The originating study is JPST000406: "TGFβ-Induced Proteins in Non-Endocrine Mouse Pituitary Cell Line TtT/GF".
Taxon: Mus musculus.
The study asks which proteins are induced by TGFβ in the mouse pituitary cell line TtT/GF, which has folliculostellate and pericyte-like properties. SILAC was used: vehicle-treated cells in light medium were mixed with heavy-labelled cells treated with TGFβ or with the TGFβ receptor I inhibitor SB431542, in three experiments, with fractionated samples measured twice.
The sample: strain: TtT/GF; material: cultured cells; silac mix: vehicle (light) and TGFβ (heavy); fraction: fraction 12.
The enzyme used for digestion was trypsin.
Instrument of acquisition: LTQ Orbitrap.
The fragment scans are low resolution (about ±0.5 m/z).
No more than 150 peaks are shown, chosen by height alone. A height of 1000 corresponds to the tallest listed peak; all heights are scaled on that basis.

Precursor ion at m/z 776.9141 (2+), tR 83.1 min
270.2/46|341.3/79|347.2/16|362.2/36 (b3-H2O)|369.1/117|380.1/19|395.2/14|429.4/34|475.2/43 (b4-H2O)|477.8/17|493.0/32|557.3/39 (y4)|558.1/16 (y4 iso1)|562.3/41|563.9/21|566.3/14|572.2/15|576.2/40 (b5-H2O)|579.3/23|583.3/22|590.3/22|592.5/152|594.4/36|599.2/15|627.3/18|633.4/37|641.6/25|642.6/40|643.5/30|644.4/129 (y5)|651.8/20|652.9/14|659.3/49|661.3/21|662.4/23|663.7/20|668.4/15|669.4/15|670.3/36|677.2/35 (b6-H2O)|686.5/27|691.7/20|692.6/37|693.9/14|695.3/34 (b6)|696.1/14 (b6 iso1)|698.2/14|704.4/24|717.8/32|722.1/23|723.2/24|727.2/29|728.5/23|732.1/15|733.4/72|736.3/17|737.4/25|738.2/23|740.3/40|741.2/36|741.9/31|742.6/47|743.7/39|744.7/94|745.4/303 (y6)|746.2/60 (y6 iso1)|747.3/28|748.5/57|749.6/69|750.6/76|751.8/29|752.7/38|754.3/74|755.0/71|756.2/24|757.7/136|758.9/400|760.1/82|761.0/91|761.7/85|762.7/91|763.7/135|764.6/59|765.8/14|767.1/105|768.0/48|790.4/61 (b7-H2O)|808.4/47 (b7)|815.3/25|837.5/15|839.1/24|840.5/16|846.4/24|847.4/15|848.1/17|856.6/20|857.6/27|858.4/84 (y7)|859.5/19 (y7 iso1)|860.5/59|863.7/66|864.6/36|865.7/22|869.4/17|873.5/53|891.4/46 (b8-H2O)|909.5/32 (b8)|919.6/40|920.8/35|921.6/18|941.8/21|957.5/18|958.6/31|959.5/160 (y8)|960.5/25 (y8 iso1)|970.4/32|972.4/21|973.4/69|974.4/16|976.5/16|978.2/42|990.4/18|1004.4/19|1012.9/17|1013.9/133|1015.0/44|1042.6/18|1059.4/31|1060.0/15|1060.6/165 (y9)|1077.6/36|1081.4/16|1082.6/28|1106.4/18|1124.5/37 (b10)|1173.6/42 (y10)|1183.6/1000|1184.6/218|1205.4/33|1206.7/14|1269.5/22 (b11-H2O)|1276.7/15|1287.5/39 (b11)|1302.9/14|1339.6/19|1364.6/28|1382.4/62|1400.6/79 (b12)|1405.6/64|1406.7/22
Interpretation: YSELTTLTSQYIK(+6), probability 99%
Formula: C64[13C]6H111N15O24
Calculated mass: 1551.8128 Da
Precursor error: +0.6 ppm
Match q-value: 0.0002
Species: Mus musculus
Residues whose order the peaks leave open: Y1-E3